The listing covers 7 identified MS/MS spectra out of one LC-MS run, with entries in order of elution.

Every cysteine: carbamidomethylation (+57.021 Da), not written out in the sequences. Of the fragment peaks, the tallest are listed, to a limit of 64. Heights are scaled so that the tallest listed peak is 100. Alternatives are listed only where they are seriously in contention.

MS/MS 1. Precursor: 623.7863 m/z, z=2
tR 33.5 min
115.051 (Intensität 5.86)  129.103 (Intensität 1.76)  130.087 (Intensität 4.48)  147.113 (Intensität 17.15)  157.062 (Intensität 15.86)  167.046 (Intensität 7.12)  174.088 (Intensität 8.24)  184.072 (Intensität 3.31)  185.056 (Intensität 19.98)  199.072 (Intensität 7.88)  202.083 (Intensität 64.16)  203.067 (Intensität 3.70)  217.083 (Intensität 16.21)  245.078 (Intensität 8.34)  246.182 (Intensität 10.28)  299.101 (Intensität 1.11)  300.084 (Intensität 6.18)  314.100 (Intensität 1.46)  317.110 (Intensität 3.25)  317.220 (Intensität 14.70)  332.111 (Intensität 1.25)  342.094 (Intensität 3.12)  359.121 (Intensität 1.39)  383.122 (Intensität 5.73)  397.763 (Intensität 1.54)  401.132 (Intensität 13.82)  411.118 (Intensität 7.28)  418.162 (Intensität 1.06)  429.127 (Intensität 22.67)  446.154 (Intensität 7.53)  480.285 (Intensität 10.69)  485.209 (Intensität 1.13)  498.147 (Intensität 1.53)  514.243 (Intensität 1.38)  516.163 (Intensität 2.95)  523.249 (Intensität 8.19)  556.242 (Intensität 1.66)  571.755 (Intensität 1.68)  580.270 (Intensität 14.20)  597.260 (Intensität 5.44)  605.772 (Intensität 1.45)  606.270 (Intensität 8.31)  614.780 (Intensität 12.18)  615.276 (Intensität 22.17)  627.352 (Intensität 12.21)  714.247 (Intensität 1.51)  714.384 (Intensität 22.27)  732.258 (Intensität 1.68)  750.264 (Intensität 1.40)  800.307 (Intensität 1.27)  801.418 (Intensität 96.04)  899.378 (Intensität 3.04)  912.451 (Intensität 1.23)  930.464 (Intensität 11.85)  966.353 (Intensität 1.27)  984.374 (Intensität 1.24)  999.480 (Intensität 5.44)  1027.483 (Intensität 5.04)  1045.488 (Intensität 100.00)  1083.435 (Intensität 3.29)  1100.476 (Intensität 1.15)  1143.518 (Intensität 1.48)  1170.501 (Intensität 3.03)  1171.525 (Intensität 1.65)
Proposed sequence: SNN(deam)ESSFYAVK, secure
Theoretical neutral mass: 1245.5513 Da; Measured neutral mass: 1245.558 Da
Peak assignments:
y1	147.113
y2	246.182
y3	317.220
y4	480.285
y5	627.352
y6	714.384
y7	801.418
y8	930.464
y9	1045.488
y9++	523.249
y10++	580.270
b2	202.083
b3	317.110
b4	446.154
y1-H2O	129.103
y1-NH3	130.087
y8-H2O	912.451
y9-H2O	1027.483
y9-H2O++	514.243
y10-NH3++	571.755
b2-H2O	184.072
b2-NH3	185.056
b3-H2O	299.101
b3-NH3	300.084
b4-NH3	429.127
b5-NH3	516.163
b7-NH3	750.264
b10-NH3	1083.435
a2	174.088
a4	418.162
parent-H2O++	614.780
parent-NH3++	615.276
internal-ES-H2O	199.072
internal-ES	217.083
internal-N(deam)E	245.078
internal-N(deam)ES-H2O	314.100
internal-N(deam)ES	332.111
internal-NN(deam)E	359.121
internal-SSFY	485.209

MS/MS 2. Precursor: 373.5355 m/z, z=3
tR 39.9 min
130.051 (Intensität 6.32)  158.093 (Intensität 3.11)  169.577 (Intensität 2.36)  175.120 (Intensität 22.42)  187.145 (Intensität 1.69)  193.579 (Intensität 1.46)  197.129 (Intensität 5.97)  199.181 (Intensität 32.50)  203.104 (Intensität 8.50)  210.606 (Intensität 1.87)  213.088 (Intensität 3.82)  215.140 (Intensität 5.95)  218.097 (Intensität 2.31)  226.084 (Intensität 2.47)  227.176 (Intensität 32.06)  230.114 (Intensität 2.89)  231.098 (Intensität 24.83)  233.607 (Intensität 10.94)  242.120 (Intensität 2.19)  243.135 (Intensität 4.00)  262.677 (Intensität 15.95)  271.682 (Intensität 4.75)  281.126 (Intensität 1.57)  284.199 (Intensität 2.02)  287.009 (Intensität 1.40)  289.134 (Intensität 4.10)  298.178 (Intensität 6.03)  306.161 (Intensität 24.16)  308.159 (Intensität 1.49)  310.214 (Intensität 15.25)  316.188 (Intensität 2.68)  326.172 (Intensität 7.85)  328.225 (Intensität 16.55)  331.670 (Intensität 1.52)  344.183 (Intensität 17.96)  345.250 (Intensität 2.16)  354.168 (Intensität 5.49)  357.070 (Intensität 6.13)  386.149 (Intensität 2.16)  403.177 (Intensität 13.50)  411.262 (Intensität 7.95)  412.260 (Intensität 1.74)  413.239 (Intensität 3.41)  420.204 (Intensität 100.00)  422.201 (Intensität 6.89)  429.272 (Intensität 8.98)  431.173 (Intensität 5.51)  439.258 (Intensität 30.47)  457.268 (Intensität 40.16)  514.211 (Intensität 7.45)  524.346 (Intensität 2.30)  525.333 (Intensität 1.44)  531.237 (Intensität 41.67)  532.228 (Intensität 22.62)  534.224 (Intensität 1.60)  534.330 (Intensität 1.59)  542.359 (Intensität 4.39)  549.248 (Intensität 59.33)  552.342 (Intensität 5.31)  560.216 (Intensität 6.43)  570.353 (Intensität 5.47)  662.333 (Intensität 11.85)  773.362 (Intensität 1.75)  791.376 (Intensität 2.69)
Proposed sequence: LITEIENMR, secure
Theoretical neutral mass: 1117.5801 Da; Measured neutral mass: 1117.585 Da
Peak assignments:
y1	175.120
y2	306.161
y3	420.204
y3++	210.606
y4	549.248
y5	662.333
y5++	331.670
y6	791.376
b2	227.176
b3	328.225
b4	457.268
b5	570.353
y1-NH3	158.093
y2-NH3	289.134
y3-NH3	403.177
y4-H2O	531.237
y6-H2O	773.362
b3-H2O	310.214
b4-H2O	439.258
b5-H2O	552.342
a2	199.181
a4	429.272
a5	542.359
internal-IT-CO	187.145
internal-IT-H2O	197.129
internal-TE-CO	203.104
internal-TE-H2O	213.088
internal-IT	215.140
internal-TE	231.098
internal-EI	243.135
internal-ITE-H2O	326.172
internal-ITE	344.183

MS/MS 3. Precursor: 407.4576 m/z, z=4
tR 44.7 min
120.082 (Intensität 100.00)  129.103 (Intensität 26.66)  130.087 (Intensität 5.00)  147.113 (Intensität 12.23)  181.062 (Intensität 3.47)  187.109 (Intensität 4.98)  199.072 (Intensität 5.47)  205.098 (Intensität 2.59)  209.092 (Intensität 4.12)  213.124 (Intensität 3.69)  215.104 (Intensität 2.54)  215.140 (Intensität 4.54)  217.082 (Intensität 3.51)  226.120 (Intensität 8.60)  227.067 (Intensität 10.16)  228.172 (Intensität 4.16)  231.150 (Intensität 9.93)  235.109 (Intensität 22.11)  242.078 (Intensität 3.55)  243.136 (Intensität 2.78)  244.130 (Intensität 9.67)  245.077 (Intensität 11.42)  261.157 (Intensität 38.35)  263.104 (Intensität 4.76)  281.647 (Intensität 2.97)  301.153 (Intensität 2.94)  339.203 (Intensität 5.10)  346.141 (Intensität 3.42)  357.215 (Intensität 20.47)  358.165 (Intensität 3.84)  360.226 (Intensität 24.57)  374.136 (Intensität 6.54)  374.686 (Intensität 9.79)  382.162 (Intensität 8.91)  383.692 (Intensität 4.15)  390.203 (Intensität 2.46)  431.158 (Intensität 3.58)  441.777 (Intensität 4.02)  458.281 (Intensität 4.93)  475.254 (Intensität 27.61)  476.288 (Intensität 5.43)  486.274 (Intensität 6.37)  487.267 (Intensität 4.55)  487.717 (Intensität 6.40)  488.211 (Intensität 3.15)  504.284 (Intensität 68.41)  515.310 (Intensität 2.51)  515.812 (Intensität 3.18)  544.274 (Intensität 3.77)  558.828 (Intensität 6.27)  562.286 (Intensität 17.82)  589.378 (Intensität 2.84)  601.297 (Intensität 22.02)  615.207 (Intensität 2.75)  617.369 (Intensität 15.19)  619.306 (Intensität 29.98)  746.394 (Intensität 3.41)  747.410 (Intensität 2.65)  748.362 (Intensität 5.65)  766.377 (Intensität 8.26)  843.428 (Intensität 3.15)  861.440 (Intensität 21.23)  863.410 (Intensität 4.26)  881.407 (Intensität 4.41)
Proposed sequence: KVEFLEDFGSDVNK, secure
Theoretical neutral mass: 1625.7937 Da; Measured neutral mass: 1625.801 Da
Peak assignments:
y1	147.113
y2	261.157
y3	360.226
y4	475.254
y5	562.286
y5++	281.647
y6	619.306
y7	766.377
y7++	383.692
y8	881.407
b2	228.172
b3	357.215
b4	504.284
b5	617.369
b7	861.440
y1-H2O	129.103
y1-NH3	130.087
y2-NH3	244.130
y5-H2O	544.274
y6-H2O	601.297
y6-H2O++	301.153
y7-H2O	748.362
y7-H2O++	374.686
b3-H2O	339.203
b4-H2O	486.274
b7-H2O	843.428
a4	476.288
a5	589.378
internal-DV-CO	187.109
internal-FG	205.098
internal-DV	215.104
internal-LE-CO	215.140
internal-ED-CO	217.082
internal-ED-H2O	227.067
internal-DF-CO	235.109
internal-LE	243.136
internal-ED	245.077
internal-DF	263.104
internal-LED	358.165
internal-EFL	390.203
immonium F	120.082

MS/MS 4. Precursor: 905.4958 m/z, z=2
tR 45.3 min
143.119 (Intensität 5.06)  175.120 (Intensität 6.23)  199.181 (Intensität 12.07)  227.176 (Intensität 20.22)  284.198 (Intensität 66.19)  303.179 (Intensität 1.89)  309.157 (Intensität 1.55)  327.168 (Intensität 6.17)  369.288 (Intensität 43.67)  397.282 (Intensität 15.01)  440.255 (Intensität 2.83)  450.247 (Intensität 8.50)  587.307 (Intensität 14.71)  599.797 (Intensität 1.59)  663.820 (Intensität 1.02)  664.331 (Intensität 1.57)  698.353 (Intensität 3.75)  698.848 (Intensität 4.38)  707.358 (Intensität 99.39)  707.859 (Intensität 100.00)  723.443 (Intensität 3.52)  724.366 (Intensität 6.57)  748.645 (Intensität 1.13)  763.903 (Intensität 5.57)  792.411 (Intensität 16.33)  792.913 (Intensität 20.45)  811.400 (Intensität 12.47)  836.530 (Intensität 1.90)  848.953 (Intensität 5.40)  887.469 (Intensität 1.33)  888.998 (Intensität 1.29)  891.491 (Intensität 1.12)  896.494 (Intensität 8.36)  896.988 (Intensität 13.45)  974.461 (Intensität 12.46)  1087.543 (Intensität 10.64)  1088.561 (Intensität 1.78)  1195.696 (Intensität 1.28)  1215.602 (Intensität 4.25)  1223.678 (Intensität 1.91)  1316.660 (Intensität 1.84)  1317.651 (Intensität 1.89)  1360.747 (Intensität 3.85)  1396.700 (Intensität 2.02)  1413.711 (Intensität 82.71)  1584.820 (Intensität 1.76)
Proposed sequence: ILGIPTQLYSHHFQR, secure
Theoretical neutral mass: 1808.9686 Da; Measured neutral mass: 1808.977 Da
Peak assignments:
y1	175.120
y2	303.179
y3	450.247
y4	587.307
y5	724.366
y6	811.400
y7	974.461
y8	1087.543
y9	1215.602
y10	1316.660
y11	1413.711
y11++	707.358
y12++	763.903
y13++	792.411
y14++	848.953
b2	227.176
b3	284.198
b4	397.282
b7	723.443
b8	836.530
b11	1223.678
b12	1360.747
y9-NH3++	599.797
y11-H2O++	698.353
y11-NH3++	698.848
a2	199.181
a4	369.288
a11	1195.696
parent-H2O++	896.494
parent-NH3++	896.988
internal-PTQ-H2O	309.157
internal-PTQ	327.168
internal-IPTQ	440.255
y11++ 13C	707.859
y13++ 13C	792.913

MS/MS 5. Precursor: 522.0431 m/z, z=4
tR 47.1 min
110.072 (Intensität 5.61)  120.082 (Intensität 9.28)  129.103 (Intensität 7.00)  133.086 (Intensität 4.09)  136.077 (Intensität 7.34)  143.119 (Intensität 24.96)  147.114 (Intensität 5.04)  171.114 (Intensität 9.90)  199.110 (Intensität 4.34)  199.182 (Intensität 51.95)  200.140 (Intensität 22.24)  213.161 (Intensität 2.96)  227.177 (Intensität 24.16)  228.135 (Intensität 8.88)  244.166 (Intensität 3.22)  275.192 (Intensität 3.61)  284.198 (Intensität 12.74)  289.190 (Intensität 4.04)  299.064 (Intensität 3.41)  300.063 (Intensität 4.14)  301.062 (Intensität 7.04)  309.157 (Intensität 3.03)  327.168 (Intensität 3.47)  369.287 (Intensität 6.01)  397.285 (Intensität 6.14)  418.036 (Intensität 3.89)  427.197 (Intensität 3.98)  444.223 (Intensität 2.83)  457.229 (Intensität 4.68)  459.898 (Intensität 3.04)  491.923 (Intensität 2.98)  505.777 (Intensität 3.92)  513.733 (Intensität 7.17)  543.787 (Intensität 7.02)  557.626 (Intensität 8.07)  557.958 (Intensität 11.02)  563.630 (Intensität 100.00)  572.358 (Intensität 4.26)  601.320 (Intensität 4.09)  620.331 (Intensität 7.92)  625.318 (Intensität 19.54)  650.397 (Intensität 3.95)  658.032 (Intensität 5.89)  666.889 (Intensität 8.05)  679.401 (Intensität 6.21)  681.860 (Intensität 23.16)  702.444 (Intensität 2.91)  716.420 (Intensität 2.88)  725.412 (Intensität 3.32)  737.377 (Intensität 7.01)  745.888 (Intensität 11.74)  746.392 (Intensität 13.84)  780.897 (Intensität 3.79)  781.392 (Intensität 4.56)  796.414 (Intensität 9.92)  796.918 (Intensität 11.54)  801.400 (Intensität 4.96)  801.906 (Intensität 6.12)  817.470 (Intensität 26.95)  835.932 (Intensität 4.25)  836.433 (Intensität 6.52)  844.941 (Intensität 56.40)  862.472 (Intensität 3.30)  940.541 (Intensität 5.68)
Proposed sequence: ILGIPTQLYSHHFQRFK, secure
Theoretical neutral mass: 2084.1320 Da; Measured neutral mass: 2084.143 Da
Peak assignments:
y1	147.114
y5	725.412
y6	862.472
y8++	543.787
y9++	625.318
y10++	681.860
y11++	745.888
y12++	796.414
y13++	844.941
y13+++	563.630
y14+++	601.320
y15+++	620.331
y16+++	658.032
b2	227.177
b3	284.198
b4	397.285
y1-H2O	129.103
y11-NH3++	737.377
y13-H2O++	835.932
y13-NH3++	836.433
a2	199.182
a4	369.287
internal-LG-CO	143.119
internal-LG	171.114
internal-PT	199.110
internal-PTQ-H2O	309.157
internal-PTQ	327.168
immonium H	110.072
immonium F	120.082
immonium Y	136.077
y11++ 13C	746.392
y12++ 13C	796.918

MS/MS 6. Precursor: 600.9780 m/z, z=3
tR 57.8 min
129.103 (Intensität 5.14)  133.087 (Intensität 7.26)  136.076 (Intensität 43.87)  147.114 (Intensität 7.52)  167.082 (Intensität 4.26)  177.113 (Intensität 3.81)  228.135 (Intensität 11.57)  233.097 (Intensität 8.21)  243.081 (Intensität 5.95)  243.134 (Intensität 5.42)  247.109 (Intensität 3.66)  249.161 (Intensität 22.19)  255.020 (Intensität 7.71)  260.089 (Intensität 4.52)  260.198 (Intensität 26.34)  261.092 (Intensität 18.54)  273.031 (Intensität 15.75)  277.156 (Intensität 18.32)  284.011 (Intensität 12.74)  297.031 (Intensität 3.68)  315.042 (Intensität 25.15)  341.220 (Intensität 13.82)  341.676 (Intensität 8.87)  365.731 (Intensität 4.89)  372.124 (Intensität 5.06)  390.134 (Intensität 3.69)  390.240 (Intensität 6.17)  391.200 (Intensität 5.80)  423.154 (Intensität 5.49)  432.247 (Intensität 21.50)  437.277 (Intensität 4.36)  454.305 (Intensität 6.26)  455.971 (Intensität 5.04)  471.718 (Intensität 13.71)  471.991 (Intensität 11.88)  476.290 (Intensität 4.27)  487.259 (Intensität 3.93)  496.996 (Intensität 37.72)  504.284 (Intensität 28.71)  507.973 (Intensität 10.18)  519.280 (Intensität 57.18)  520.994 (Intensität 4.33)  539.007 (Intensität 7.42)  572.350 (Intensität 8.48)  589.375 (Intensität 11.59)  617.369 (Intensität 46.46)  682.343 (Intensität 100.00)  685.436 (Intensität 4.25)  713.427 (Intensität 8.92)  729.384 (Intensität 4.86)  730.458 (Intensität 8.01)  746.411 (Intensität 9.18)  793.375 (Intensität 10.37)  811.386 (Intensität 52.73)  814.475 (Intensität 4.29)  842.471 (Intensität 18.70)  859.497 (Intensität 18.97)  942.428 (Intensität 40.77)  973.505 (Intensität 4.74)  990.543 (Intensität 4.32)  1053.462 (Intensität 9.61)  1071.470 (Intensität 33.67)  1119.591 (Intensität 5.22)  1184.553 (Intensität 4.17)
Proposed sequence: LYLNLLEMEYSGDLK, secure
Theoretical neutral mass: 1799.9015 Da; Measured neutral mass: 1799.912 Da
Peak assignments:
y1	147.114
y2	260.198
y4	432.247
y5	519.280
y6	682.343
y6++	341.676
y7	811.386
y8	942.428
y8++	471.718
y9	1071.470
y10	1184.553
b2	277.156
b3	390.240
b4	504.284
b5	617.369
b6	730.458
b7	859.497
b8	990.543
b9	1119.591
y1-H2O	129.103
y7-H2O	793.375
y9-H2O	1053.462
b4-NH3	487.259
b6-NH3	713.427
b7-NH3	842.471
b8-NH3	973.505
a2	249.161
a4	476.290
a5	589.375
internal-LN	228.135
internal-EM-CO	233.097
internal-EM-H2O	243.081
internal-LE	243.134
internal-SGD	260.089
internal-EM	261.092
internal-LNL	341.220
internal-EME-H2O	372.124
internal-EME	390.134
internal-YLN	391.200
internal-YSGD	423.154
internal-LNLL	454.305
immonium Y	136.076

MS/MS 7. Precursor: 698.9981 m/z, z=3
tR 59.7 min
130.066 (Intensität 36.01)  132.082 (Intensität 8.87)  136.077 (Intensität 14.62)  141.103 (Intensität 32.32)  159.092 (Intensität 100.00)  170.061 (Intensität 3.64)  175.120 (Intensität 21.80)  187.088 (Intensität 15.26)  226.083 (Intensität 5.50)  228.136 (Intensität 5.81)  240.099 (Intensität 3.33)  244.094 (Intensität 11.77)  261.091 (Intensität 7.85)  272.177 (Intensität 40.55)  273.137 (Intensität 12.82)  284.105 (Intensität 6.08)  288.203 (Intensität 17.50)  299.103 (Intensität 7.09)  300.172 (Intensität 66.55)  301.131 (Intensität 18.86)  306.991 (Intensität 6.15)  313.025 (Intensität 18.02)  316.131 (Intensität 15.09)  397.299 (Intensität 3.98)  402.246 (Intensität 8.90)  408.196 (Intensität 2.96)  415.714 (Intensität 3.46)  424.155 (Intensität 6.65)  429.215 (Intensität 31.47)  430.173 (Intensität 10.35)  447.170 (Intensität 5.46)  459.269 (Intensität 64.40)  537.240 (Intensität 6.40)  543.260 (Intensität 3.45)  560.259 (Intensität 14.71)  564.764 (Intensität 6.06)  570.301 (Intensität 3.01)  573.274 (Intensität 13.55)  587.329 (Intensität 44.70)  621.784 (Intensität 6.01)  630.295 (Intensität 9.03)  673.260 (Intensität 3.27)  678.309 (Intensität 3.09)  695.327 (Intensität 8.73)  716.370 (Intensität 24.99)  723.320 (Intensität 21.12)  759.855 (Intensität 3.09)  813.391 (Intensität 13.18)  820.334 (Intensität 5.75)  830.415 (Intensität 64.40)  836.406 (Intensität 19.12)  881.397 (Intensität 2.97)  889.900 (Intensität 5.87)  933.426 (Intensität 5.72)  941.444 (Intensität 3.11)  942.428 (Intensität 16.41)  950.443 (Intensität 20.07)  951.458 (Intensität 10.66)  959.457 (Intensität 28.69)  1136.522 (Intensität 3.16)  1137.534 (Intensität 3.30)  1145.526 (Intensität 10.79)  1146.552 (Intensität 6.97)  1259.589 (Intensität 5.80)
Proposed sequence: LWEMYINWENEQGNLR, secure
Theoretical neutral mass: 2093.9629 Da; Measured neutral mass: 2093.972 Da
Peak assignments:
y1	175.120
y2	288.203
y3	402.246
y4	459.269
y5	587.329
y6	716.370
y7	830.415
y7++	415.714
y8	959.457
y9	1145.526
y9++	573.274
y10	1259.589
y10++	630.295
b2	300.172
b3	429.215
b4	560.259
b5	723.320
b6	836.406
b7	950.443
b8	1136.522
y5-NH3	570.301
y7-NH3	813.391
y8-H2O	941.444
y8-NH3	942.428
y9-NH3++	564.764
y10-NH3++	621.784
y12-NH3++	759.855
y14-NH3++	889.900
b7-NH3	933.426
a2	272.177
a5	695.327
internal-EN-H2O	226.083
internal-IN	228.136
internal-EN	244.094
internal-EM	261.091
internal-NW-CO	273.137
internal-NW	301.131
internal-WE	316.131
internal-MYI	408.196
internal-EMY	424.155
internal-NWE	430.173
internal-WEM	447.170
internal-EMYI	537.240
internal-INWE	543.260
immonium Y	136.077
immonium W	159.092
b8 13C	1137.534

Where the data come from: Sample species: Homo sapiens. Peptides were generated by digestion with trypsin. Fragmentation: HCD.